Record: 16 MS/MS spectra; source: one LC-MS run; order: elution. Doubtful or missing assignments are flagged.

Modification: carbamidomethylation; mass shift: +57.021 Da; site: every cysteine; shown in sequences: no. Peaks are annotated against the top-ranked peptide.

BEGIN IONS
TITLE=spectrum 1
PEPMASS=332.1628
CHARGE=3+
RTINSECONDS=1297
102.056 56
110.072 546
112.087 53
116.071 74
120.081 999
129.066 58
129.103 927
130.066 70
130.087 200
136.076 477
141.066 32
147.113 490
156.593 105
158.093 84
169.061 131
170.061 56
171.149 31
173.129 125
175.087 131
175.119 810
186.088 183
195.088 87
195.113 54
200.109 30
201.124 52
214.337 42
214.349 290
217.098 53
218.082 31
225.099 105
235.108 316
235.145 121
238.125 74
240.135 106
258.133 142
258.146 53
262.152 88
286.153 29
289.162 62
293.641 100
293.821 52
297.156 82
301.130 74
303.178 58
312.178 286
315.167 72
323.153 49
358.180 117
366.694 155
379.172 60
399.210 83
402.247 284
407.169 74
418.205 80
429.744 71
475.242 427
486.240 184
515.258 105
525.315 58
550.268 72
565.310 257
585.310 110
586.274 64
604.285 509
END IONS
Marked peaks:
imm. E 102.056
imm. H 110.072
imm. R-17 112.087
imm. F 120.081
imm. Y 136.076
y2(2+) 156.593
y1-17 158.093
y1 175.119
a2 235.108
y3(2+) 238.125
internal KE-18 240.135
internal KE 258.146
y4-18(2+) 293.641
y6(3+) 293.821
internal YH 301.130
y2 312.178
y5-17(2+) 358.180
y5(2+) 366.694
y3 475.242
y4-18 586.274
y4 604.285
Top hit: DFKEYHR (99%)

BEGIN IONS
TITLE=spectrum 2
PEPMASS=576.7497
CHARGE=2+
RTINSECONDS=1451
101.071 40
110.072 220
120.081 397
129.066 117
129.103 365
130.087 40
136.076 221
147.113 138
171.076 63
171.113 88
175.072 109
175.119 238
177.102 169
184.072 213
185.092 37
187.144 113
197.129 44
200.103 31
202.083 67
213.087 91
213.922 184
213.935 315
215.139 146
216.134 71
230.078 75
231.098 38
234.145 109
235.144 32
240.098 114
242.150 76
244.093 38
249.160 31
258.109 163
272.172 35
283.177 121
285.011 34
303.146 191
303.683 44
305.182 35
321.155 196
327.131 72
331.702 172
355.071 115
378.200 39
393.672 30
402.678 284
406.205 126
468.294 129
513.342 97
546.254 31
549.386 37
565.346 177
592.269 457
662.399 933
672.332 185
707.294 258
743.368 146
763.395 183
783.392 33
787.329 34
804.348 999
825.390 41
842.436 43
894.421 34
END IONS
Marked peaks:
imm. F 120.081
y1 175.119
b3-18 184.072
b3 202.083
internal GEG 244.093
y8-18(2+) 393.672
y8(2+) 402.678
y4 406.205
y6 592.269
y7 707.294
y8-17 787.329
y8 804.348
Top hit: GSGFPDGEGSSR (99%)

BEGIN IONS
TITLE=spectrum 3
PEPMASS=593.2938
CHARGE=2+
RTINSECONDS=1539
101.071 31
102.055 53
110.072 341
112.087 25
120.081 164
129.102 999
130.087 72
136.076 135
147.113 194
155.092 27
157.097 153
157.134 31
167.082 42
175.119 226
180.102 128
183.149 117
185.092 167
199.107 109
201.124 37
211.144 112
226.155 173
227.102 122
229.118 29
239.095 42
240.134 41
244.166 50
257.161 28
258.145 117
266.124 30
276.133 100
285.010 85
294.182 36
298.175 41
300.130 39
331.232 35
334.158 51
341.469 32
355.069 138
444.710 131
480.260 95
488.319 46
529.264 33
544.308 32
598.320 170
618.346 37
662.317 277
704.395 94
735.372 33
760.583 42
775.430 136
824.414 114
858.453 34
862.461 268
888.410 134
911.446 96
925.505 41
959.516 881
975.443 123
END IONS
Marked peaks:
imm. E 102.055
y1-18 129.102
y1-17 130.087
y1 147.113
a2 183.149
b2 211.144
y2-18 226.155
y2 244.166
b3 298.175
y8(2+) 444.710
y6-64 598.320
y6 662.317
y8-64 824.414
y8 888.410
y9-64 911.446
y9 975.443
Top hit: LPSPEPSM[Oxidation]SPK (99%)

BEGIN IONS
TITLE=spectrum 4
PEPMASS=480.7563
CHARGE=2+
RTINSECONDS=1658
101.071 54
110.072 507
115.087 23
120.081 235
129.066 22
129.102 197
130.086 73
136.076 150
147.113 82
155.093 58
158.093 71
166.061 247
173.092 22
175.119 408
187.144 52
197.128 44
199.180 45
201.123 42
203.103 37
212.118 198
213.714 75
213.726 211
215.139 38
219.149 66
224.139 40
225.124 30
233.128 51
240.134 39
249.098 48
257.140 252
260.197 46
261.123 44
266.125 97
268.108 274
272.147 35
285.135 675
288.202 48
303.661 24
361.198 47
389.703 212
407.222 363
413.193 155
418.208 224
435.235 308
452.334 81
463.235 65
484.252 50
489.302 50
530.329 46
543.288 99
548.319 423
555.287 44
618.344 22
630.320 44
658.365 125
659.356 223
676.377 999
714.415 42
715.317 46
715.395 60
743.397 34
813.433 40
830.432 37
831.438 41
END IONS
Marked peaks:
imm. Q 101.071
imm. H 110.072
imm. F 120.081
imm. Y 136.076
y1-17 158.093
y1 175.119
internal PY-28 233.128
a2 257.140
internal PY 261.123
internal HQ 266.125
b2 285.135
y6(2+) 407.222
b3 413.193
y3-17 418.208
y3 435.235
y4 548.319
y5-17 659.356
y5 676.377
y6 813.433
Top hit: FHQLPYR (99%)

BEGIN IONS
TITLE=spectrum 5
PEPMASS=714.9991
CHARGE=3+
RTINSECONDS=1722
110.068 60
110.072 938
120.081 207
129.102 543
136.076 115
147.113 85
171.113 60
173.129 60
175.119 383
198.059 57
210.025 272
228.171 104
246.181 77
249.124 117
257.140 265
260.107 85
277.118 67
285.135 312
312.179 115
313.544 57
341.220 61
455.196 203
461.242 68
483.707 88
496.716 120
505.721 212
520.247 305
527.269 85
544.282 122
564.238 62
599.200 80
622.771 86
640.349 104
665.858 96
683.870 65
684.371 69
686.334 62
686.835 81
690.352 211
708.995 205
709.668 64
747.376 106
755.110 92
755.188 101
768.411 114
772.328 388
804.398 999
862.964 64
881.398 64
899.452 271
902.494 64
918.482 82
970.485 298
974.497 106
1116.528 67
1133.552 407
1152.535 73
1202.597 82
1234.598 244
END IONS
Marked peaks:
imm. H 110.072
imm. F 120.081
imm. Y 136.076
y1 175.119
internal FE-28 249.124
a2 257.140
internal MQ 260.107
internal FE 277.118
b2 285.135
y2 312.179
b7(2+) 455.196
b8-18(2+) 496.716
b8(2+) 505.721
y4 527.269
b10(2+) 622.771
y5 640.349
y11(2+) 686.334
y11(2+) M+1 686.835
precursor-18(3+) 708.995
y6 768.411
b6 772.328
y7 899.452
y8 970.485
y9-17 1116.528
y9 1133.552
y10 1234.598
Top hit: HFEETQHTYAMQLTNHR (99%)

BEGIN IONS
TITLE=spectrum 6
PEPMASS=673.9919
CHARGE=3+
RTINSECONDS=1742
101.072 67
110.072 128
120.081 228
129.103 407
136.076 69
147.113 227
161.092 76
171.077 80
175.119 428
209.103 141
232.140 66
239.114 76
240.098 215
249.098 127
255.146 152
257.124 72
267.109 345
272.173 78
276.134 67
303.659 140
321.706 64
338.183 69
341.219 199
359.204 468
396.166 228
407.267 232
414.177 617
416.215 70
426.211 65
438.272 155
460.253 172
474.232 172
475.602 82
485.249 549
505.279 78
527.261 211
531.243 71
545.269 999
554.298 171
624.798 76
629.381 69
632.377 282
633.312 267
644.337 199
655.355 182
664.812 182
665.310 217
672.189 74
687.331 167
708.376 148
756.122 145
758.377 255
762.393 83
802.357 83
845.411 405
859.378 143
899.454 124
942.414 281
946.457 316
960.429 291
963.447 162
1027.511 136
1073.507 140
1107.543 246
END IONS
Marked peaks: no ion series assigned
Top hit: no reliable match

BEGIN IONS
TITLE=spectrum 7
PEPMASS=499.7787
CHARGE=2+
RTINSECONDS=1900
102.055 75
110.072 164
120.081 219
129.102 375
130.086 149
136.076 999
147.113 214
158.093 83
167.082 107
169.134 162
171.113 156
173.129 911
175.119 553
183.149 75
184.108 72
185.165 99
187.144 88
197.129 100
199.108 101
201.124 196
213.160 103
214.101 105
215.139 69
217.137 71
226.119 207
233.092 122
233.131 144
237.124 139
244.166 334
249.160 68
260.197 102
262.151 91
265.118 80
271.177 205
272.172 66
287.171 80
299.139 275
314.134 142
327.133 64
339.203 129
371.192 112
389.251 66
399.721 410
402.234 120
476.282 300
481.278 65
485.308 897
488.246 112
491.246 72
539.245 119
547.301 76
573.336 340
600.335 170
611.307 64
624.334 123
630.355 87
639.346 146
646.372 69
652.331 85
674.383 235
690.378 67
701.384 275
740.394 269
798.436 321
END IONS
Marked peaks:
y1-18 129.102
y1-17 130.086
y1 147.113
a2 173.129
b2 201.124
y2 260.197
internal PTD 314.134
internal PQL 339.203
y7(2+) 399.721
y4 485.308
internal PTDPQ 539.245
y5 600.335
b6 611.307
internal PTDPQL 652.331
y6 701.384
y7 798.436
Top hit: SLPTDPQLK (99%)

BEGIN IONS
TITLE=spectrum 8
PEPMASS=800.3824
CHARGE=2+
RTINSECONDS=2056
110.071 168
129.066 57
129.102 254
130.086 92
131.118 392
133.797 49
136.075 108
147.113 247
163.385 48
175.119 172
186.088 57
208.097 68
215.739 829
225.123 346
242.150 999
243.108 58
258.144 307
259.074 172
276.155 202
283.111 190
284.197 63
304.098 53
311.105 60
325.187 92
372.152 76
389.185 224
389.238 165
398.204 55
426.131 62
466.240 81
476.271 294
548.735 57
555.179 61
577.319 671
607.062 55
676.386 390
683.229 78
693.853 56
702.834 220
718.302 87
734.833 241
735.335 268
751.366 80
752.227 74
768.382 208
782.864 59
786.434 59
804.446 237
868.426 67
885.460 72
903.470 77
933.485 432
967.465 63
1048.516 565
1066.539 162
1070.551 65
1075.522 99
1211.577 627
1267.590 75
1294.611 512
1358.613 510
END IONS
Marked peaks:
y1-18 129.102
y1-17 130.086
imm. Y 136.075
y1 147.113
b2-17 225.123
b2 242.150
y2-18 258.144
y2 276.155
internal M[Oxidation]Y-28 283.111
internal M[Oxidation]Y 311.105
b3-64 325.187
b3 389.185
y3 389.238
internal M[Oxidation]YD 426.131
y4 476.271
internal M[Oxidation]YDE 555.179
y5 577.319
y6 676.386
y12-18(2+) 734.833
y12-18(2+) M+1 735.335
precursor-64(2+) 768.382
y7-18 786.434
y7 804.446
y8 933.485
y9 1048.516
y10 1211.577
y11-64 1294.611
y11 1358.613
Top hit: IQM[Oxidation]YDEQVTSLEK (99%)

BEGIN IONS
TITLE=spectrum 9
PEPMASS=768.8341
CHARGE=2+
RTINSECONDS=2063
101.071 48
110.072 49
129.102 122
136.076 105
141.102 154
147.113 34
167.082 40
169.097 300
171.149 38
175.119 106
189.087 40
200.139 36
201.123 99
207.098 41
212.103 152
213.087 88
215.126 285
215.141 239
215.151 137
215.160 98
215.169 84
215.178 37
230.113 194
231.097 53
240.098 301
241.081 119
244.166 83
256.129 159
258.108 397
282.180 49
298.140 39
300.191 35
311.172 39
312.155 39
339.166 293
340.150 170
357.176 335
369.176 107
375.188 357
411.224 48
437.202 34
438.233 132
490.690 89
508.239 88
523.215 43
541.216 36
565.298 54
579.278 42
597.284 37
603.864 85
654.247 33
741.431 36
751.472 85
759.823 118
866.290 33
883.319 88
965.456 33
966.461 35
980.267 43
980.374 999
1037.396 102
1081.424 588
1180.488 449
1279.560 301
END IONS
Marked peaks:
a1 101.071
y1 175.119
internal VT 201.123
internal PD 213.087
a2 230.113
b2-18 240.098
b2-17 241.081
b2 258.108
internal VVT-18 282.180
internal VVT 300.191
b3-18 339.166
b3-17 340.150
b3 357.176
b4-18 438.233
y8(2+) 490.690
y4 523.215
y9(2+) 541.216
y5 654.247
precursor-18(2+) 759.823
y7-17 866.290
y7 883.319
y8 980.374
y9 1081.424
y10 1180.488
y11 1279.560
Top hit: QEVVTPDNMCMGR (99%)

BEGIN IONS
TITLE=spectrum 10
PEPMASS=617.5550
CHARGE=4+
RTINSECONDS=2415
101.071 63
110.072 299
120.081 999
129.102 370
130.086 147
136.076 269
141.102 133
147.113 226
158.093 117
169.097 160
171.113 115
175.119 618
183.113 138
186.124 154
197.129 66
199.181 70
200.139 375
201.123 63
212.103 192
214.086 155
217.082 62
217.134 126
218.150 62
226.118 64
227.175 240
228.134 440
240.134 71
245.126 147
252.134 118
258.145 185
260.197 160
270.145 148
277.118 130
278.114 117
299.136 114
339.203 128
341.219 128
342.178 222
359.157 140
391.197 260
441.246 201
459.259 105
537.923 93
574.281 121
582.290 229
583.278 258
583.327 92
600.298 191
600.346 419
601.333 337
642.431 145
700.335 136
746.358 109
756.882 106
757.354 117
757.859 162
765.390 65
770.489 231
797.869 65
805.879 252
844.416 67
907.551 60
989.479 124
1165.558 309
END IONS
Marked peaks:
imm. H 110.072
imm. F 120.081
y1-18 129.102
y1-17 130.086
y1 147.113
a2 200.139
y2-17 201.123
y2 218.150
b2 228.134
internal PAT-18 252.134
internal PAT 270.145
internal PNS 299.136
b3 342.178
b4 441.246
y5-18 459.259
y11-18(2+) 574.281
y11(2+) 583.278
y13(2+) 700.335
y14(2+) 757.354
y14(2+) M+1 757.859
y15(2+) 805.879
y8 844.416
y11 1165.558
Top hit: NLNVPATFPNSFPSHTEHSTAAK (90%)

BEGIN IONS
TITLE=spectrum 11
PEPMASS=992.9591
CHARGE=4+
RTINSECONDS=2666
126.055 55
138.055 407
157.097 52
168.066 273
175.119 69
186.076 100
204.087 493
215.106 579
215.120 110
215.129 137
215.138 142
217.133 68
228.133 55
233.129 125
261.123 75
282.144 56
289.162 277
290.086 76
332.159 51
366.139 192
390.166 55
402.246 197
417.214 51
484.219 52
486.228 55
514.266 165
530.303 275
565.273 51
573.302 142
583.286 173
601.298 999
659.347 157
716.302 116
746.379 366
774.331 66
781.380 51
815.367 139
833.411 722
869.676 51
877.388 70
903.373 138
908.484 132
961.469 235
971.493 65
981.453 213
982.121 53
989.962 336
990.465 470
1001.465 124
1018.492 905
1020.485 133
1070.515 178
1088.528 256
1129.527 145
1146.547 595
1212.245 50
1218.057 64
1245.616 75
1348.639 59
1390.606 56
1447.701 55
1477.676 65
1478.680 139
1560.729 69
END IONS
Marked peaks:
a2 157.097
y1 175.119
internal VQ 228.133
internal PY-28 233.129
internal PY 261.123
b3 282.144
y2 289.162
internal PFS 332.159
internal PYE 390.166
y3 402.246
y7(2+) 417.214
b5-18 484.219
internal PPYGV 514.266
y4 530.303
a6 573.302
b6-18 583.286
b6 601.298
y5 659.347
y6 746.379
y7 833.411
y8 961.469
y20-17(2+) 981.453
y20(2+) 989.962
y20(2+) M+1 990.465
y9-17 1001.465
y9 1018.492
b11-18 1070.515
b11 1088.528
y10-17 1129.527
y10 1146.547
y24(2+) 1218.057
y11 1245.616
b13 1348.639
b14 1477.676
y16 1560.729
Top hit: SPPYGVPTTSTPYEGPTEEPFSSGGGGSVQGQSSEQLNR (99%)

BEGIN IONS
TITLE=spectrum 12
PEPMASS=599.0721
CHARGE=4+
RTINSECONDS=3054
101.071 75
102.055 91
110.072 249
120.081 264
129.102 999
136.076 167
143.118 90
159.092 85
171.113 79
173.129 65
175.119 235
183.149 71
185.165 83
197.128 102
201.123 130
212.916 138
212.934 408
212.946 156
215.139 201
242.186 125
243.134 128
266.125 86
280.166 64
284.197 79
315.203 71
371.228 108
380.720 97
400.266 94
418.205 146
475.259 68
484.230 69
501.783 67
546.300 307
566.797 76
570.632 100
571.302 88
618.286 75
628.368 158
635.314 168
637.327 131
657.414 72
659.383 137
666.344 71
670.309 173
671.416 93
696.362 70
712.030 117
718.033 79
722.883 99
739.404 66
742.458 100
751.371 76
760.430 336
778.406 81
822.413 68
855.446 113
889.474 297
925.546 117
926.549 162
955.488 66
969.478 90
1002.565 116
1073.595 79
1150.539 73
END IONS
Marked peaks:
imm. Q 101.071
imm. E 102.055
imm. H 110.072
y1 175.119
b2 242.186
b3 371.228
y6(2+) 380.720
y3 418.205
b8(2+) 475.259
y8(2+) 501.783
y4 546.300
y14(3+) 570.632
y16(3+) 637.327
y5 659.383
y11(2+) 666.344
b12(2+) 696.362
y18(3+) 718.033
y12(2+) 722.883
y6 760.430
y13-17(2+) 778.406
y14(2+) 855.446
y7 889.474
y16(2+) 955.488
y8 1002.565
y9 1073.595
Top hit: LKEIAEHQLEEALETLKNER (99%)

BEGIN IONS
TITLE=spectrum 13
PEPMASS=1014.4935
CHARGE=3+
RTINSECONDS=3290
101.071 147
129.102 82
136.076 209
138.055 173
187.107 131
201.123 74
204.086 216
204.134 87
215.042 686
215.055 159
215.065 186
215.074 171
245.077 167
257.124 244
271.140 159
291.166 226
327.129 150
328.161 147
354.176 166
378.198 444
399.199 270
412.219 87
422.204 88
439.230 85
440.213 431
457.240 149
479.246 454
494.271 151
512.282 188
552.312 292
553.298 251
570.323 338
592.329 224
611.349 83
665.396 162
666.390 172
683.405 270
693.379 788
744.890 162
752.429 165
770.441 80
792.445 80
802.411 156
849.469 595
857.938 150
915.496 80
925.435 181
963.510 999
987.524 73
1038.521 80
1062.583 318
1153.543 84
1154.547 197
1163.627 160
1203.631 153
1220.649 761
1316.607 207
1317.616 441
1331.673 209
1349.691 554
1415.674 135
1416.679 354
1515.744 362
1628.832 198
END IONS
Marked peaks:
a1 101.071
y1-18 129.102
imm. Y 136.076
y2-17 187.107
internal SL 201.123
y2 204.134
internal ED 245.077
b2 257.124
internal VNG 271.140
y3 291.166
b3-17 327.129
y4 378.198
b4-18 439.230
b4-17 440.213
b4 457.240
y5 479.246
b5-18 552.312
b5-17 553.298
b5 570.323
y6 592.329
b6-18 665.396
b6 683.405
y7 693.379
b7-18 752.429
b7 770.441
y8 792.445
y9 849.469
b8-18 915.496
y10 963.510
y11 1062.583
y12 1163.627
y13-17 1203.631
y13 1220.649
y14-18 1331.673
y14 1349.691
Top hit: QQSLILSYAEDETDVEGTVNGVTLTSSGK (99%)
Probably mixed in: GAQAAIVVYDITNTDTFAR [z=2] - b4 328.161, b5 399.199, y4 494.271, b6 512.282, b7 611.349, y8 925.435, y9 1038.521, y10 1153.543, y11 1316.607, y12 1415.674

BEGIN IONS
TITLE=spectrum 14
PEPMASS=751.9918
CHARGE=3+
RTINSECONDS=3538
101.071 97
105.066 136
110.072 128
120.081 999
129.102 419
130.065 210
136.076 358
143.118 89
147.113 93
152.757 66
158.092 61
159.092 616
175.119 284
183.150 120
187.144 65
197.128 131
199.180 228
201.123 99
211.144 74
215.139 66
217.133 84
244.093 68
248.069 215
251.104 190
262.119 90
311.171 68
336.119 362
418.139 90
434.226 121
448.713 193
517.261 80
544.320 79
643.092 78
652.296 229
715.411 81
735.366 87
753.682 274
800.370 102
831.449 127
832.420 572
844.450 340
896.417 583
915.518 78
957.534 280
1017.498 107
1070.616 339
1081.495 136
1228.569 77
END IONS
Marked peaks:
imm. Q 101.071
imm. F 120.081
y1-18 129.102
y1 147.113
imm. W 159.092
b2 248.069
b4-18 418.139
y4 434.226
y8(2+) 448.713
y5-64 517.261
y6 652.296
y7-64 735.366
y8-64 832.420
y8 896.417
y10-64 1017.498
y10 1081.495
y11 1228.569
Top hit: SCSTFEQWFNAPFAM[Oxidation]TGEK (90%)

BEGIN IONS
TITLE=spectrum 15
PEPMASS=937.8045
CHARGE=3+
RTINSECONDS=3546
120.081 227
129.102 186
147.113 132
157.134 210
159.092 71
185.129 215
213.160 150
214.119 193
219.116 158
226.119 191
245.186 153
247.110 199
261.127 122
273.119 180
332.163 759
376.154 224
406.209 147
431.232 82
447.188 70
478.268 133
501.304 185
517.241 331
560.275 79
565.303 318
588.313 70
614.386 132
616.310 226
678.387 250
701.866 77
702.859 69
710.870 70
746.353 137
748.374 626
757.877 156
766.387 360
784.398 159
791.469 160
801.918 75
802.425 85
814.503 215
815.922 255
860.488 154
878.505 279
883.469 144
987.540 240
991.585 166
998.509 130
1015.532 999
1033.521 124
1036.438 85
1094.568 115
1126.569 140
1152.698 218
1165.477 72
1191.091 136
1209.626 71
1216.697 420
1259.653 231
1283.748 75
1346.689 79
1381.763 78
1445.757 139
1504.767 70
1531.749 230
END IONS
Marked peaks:
imm. F 120.081
y1-18 129.102
y1 147.113
a2 157.134
imm. W 159.092
b2 185.129
b3 332.163
internal M[Oxidation]VE 376.154
b4 431.232
y4 478.268
y5-64 501.304
b5 560.275
y5 565.303
y6-64 614.386
y6 678.387
b6 746.353
y7 791.469
y8-64 814.503
y8-18 860.488
y8 878.505
y9 991.585
y18(2+) 1033.521
y19-64(2+) 1094.568
y19(2+) 1126.569
y11-64 1152.698
y20(2+) 1191.091
y11 1216.697
y13-64 1381.763
y13 1445.757
Top hit: ALM[Oxidation]VEWTDEFKNDPQLSLISAM[Oxidation]IK (99%)

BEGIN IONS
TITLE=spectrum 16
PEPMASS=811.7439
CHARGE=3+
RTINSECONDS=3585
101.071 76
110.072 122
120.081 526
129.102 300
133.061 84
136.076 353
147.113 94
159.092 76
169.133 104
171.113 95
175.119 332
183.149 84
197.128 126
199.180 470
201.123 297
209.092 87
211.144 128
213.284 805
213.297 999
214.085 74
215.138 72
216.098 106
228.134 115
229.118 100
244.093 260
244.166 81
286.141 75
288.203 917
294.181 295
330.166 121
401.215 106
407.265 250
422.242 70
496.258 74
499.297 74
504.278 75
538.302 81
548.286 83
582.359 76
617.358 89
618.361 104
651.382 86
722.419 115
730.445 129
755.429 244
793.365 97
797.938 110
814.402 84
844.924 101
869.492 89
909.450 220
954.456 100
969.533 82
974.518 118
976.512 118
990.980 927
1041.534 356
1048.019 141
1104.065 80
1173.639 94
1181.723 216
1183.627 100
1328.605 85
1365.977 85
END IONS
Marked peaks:
imm. Y 136.076
y1 175.119
b2-18 209.092
internal DGA 244.093
y2 288.203
internal ITD 330.166
y4 504.278
y5 617.358
y6 730.445
b7-18 814.402
y15(2+) 844.924
y16(2+) 909.450
y8 974.518
y17(2+) 990.980
y19(2+) 1104.065
b12-18 1328.605
Top hit: EPLIYESDRDGAIEDIITDLR (99%)

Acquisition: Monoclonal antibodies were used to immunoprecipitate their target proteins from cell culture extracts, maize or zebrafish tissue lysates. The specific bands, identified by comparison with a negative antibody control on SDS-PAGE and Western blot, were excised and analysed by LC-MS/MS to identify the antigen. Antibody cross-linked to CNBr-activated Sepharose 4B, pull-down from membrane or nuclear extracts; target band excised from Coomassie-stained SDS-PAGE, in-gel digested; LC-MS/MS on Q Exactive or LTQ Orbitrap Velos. The sample: material: SDS-PAGE gel band of immunoprecipitate; treatment: immunoprecipitation with monoclonal antibody; extract: antibody pull-down, in-gel digest. The peptides result from digestion with trypsin. Spectra were acquired by HCD fragmentation.